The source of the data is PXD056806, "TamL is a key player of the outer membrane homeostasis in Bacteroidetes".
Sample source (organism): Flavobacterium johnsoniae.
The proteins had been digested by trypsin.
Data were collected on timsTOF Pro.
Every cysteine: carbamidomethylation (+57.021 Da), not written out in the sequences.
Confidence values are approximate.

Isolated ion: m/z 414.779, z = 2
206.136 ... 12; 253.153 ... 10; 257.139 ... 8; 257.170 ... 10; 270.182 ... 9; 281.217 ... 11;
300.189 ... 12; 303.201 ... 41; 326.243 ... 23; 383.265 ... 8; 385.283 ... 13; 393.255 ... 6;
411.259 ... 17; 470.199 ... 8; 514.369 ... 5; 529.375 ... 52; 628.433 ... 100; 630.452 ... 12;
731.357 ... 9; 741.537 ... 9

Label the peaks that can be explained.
{"y3+": 303.20, "y5+": 529.38, "y6+": 628.43, "y7+": 741.54, "b3+": 300.19, "int(LVG)": 270.18, "int(LVL)": 326.24, "int(LLVG)": 383.27}

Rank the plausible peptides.
- SLVLLVGK, very strong

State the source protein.
Small ribosomal subunit protein uS15 (rpsO, A5FJZ2), residues 54 to 61.

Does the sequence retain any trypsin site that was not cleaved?
No missed cleavages.